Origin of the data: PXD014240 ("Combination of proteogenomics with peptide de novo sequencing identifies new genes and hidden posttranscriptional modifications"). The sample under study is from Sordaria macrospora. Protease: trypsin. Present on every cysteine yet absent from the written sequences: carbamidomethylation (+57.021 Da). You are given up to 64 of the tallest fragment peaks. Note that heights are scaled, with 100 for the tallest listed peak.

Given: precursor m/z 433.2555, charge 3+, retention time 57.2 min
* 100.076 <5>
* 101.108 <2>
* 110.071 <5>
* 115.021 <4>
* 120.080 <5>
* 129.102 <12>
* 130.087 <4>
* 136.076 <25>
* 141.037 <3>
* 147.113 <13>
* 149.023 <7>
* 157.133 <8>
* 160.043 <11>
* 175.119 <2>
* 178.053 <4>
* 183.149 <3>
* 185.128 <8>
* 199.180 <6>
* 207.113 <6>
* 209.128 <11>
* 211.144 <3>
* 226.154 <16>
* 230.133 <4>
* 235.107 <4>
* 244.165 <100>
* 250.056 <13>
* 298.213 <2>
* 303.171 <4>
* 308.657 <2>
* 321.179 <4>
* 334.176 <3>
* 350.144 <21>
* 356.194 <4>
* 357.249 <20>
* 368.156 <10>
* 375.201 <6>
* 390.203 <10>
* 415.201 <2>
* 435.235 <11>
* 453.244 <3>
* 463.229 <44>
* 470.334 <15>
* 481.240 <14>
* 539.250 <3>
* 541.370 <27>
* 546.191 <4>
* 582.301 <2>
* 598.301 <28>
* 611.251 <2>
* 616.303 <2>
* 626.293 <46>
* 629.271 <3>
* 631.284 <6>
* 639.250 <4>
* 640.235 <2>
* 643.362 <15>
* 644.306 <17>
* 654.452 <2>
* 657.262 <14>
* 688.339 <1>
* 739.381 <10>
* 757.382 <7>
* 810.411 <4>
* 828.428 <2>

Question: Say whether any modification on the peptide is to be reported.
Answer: No, none to report.

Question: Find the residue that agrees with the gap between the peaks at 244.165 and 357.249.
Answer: Spacing 113.084 -> leucine or isoleucine (L/I), residue mass 113.084.

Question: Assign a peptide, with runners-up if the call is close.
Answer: ETHLYIALLPK
P(correct): 99%

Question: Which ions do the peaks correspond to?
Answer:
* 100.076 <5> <?>
* 101.108 <2> <imm. K>
* 110.071 <5> <imm. H>
* 115.021 <4> <?>
* 120.080 <5> <?>
* 129.102 <12> <y1-H2O>
* 130.087 <4> <y1-NH3>
* 136.076 <25> <imm. Y>
* 141.037 <3> <?>
* 147.113 <13> <y1>
* 149.023 <7> <?>
* 157.133 <8> <IA-CO internal>
* 160.043 <11> <?>
* 175.119 <2> <?>
* 178.053 <4> <?>
* 183.149 <3> <LP-CO internal>
* 185.128 <8> <IA internal>
* 199.180 <6> <?>
* 207.113 <6> <?>
* 209.128 <11> <?>
* 211.144 <3> <LP internal>
* 226.154 <16> <y2-H2O>
* 230.133 <4> <?>
* 235.107 <4> <?>
* 244.165 <100> <y2>
* 250.056 <13> <?>
* 298.213 <2> <IAL internal>
* 303.171 <4> <?>
* 308.657 <2> <?>
* 321.179 <4> <?>
* 334.176 <3> <?>
* 350.144 <21> <b3-H2O>
* 356.194 <4> <?>
* 357.249 <20> <y3>
* 368.156 <10> <b3>
* 375.201 <6> <?>
* 390.203 <10> <?>
* 415.201 <2> <?>
* 435.235 <11> <?>
* 453.244 <3> <a4>
* 463.229 <44> <b4-H2O>
* 470.334 <15> <y4>
* 481.240 <14> <b4>
* 539.250 <3> <?>
* 541.370 <27> <y5>
* 546.191 <4> <?>
* 582.301 <2> <?>
* 598.301 <28> <?>
* 611.251 <2> <?>
* 616.303 <2> <?>
* 626.293 <46> <b5-H2O>
* 629.271 <3> <?>
* 631.284 <6> <?>
* 639.250 <4> <?>
* 640.235 <2> <?>
* 643.362 <15> <?>
* 644.306 <17> <b5>
* 654.452 <2> <y6>
* 657.262 <14> <?>
* 688.339 <1> <?>
* 739.381 <10> <b6-H2O>
* 757.382 <7> <b6>
* 810.411 <4> <b7-H2O>
* 828.428 <2> <b7>

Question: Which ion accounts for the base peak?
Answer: The m/z 244.165 peak is y2, meaning the last 2 residues (PK), charge 1+.

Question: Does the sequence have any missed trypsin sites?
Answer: None were missed.

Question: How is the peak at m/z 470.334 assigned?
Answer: That's y4 at m/z 470.334, in other words the last 4 residues (LLPK), charge 1+.